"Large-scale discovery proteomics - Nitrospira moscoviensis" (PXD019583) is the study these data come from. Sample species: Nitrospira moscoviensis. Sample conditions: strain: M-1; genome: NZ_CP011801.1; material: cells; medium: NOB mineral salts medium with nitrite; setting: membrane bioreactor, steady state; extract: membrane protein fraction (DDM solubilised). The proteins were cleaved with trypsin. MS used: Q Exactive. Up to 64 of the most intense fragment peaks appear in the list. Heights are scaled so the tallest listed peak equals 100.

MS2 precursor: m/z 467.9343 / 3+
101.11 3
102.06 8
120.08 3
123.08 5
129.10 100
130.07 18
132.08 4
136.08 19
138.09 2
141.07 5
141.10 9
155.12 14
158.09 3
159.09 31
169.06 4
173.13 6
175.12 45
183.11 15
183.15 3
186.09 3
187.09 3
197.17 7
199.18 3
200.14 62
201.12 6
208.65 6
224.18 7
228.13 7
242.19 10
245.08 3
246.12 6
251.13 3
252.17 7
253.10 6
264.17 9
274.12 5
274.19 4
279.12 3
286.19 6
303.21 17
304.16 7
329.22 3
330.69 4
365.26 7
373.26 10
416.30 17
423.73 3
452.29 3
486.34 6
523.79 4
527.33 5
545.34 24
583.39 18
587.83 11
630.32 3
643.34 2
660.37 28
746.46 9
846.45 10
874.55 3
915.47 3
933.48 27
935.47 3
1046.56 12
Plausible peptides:
1. NIKLSWDEIKR, probability 99%
Elemental formula: C63H104N18O18
Theoretical neutral mass: 1400.7776 Da
Precursor error: +2.5 ppm
Matched intensity: 57%
Bonds covered: 9 of 10
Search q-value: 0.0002
Residues the ladder does not order: N1-I2
Annotated peaks:
200.14	a2
175.12	y1
159.09	imm. W
660.37	y5
933.48	y7
545.34	y4
303.21	y2
416.30	y3
183.11	internal LS-H2O
1046.56	y8
587.83	y9++
242.19	internal IK
846.45	y6
264.17	y4-H2O++
102.06	imm. E
228.13	b2
208.65	y3++
173.13	internal LS-CO
246.12	internal SW-CO
201.12	internal LS
286.19	y2-NH3
274.12	internal SW
527.33	y4-H2O
523.79	y8++
330.69	y5++
452.29	b4-NH3
158.09	y1-NH3
101.11	imm. K
329.22	internal KLS
245.08	internal DE
915.47	y7-H2O
423.73	y6++
643.34	y5-NH3